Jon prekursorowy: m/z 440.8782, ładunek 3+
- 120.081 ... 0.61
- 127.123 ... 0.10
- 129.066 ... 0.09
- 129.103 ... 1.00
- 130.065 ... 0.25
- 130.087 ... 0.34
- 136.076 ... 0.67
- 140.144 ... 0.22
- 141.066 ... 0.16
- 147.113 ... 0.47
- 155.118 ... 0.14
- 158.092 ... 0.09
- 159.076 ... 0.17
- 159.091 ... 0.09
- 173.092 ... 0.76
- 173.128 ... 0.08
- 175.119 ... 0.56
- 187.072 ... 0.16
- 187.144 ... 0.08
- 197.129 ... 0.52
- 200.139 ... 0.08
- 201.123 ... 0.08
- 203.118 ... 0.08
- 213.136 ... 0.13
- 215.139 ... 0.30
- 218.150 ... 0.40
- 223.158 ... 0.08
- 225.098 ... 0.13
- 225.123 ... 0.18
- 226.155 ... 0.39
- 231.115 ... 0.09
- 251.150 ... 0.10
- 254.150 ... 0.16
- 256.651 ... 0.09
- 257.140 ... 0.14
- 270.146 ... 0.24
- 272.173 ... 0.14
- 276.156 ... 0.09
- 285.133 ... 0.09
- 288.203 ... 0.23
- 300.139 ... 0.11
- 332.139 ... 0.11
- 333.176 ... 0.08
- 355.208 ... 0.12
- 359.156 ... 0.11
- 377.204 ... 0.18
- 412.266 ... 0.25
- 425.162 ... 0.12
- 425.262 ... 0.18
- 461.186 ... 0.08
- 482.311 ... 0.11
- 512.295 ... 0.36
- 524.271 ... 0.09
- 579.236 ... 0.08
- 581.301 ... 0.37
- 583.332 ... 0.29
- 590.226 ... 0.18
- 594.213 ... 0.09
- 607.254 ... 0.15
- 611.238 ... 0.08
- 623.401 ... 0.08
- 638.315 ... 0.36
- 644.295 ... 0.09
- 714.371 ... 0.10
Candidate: (+26.02)-KC(+57.02)YEMASHLR
Match confidence: 60%
Close rivals: anything else (40%)
Fragment annotation:
- y1, 175.12
- y2, 288.20
- y3, 425.26
- y3++, 213.14
- y4, 512.30
- y4++, 256.65
- y5, 583.33
- y6, 714.37
- b1, 155.12
- b4, 607.25
- y1-NH3, 158.09
- b3-NH3, 461.19
- b4-NH3, 590.23
- a1, 127.12
- Y immonium, 136.08

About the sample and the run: The sample comes from Homo sapiens. Recorded for this sample: strain: Panc-1; material: pancreatic ductal adenocarcinoma cells; treatment: pull-down with bait Flag-PAI-1; extract: anti-Flag immunoprecipitate. Cleavage enzyme: trypsin. Peptides were fragmented with HCD and the spectra were recorded on Q Exactive Plus.